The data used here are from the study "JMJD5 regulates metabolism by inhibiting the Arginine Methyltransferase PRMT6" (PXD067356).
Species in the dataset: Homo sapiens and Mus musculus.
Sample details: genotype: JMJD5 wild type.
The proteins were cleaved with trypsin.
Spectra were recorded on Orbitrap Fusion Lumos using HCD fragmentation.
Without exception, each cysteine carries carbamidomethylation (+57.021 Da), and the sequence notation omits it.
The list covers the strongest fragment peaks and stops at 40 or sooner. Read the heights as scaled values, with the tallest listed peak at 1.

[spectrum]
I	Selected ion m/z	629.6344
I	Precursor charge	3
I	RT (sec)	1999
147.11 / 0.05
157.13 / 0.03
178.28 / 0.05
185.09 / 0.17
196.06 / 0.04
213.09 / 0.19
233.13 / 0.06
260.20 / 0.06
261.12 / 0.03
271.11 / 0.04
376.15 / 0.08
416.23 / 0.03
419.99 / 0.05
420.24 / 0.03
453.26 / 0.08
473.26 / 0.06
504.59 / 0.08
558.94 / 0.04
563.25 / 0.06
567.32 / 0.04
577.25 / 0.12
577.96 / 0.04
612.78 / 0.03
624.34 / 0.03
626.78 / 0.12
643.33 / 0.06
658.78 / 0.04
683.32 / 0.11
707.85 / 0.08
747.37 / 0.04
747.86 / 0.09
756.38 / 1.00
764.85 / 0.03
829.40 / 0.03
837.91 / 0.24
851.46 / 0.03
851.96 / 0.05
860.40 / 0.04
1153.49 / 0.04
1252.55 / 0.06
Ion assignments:
147.11  y1+
260.20  y2+
643.33  y10++
707.85  y11++
756.38  y12++
504.59  y12+++
837.91  y13++
558.94  y13+++
213.09  b2+
376.15  b3+
747.37  y12-H2O++
747.86  y12-NH3++
829.40  y13-NH3++
185.09  a2+
233.13  internal PY-CO
261.12  internal PY
Putative peptide: DPYPEEMMRQNHVLK
Match probability: 90%
PTMs: none
Calculated mass: 1885.8815 Da
Precursor mass error: -0.1 ppm
Explained intensity: 65%
Bonds covered: 6 of 14
Protein match: Tight junction protein 1 (TJP1, Q07157)
Taxon: Homo sapiens
Stretches of unproven order: D1-P2, E6-V13